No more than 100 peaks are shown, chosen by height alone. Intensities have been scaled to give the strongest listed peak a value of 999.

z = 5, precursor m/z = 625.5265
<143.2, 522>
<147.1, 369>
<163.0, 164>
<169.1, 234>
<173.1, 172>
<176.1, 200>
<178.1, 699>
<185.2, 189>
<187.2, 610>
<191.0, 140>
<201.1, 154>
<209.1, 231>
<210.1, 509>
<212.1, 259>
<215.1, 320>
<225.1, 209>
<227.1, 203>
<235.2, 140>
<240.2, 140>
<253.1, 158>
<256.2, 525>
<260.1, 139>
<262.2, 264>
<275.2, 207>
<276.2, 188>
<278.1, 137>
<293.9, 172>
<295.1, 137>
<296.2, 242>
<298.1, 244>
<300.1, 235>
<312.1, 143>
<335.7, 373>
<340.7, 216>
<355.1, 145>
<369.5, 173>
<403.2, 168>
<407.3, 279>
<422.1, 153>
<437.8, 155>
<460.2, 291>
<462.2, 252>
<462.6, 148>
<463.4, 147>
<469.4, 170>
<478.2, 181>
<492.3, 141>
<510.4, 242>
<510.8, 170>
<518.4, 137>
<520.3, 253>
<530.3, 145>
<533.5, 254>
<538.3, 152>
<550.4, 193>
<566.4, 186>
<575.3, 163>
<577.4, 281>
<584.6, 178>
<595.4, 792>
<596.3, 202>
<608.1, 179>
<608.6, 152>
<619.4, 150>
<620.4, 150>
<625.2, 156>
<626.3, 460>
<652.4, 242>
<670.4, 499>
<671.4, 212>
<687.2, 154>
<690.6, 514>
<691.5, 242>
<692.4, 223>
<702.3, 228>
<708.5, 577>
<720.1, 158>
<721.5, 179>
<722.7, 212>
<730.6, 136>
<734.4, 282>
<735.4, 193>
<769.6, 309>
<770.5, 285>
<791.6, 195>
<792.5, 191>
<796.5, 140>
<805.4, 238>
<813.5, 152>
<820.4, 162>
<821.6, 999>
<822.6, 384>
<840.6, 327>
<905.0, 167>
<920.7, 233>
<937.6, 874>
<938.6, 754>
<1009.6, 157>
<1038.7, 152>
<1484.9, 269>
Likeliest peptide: LLSH[+57.0215]SLLVTLAC[+57.0215]HHPSDFTPAVHASLDK
Confidence: tentative, 55%
Other candidates: [+57.0215]-LLSHSLLVTLAC[+57.0215]HHPSDFTPAVHASLDK, speculative, 15%; another sequence or form, speculative, 30%
Measured neutral mass: 3122.596 Da
Labelled peaks (first sequence):
147.1,y(1)
262.2,y(2)
335.7,y(6)^2
462.2,y(4)
469.4,y(9)^2
533.5,y(5)
577.4,b(5)-18
595.4,b(5)
596.3,b(5) M+1
670.4,y(6)
671.4,y(6) M+1
708.5,b(6)
769.6,y(7)
821.6,b(7)
822.6,b(7) M+1
840.6,y(8)
920.7,b(8)
937.6,y(9)
1038.7,y(10)
1484.9,y(14) or b(13)-18

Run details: Digestion protease: trypsin. Ion dissociation was performed by HCD. Expect fragment mass errors of up to 0.5 m/z.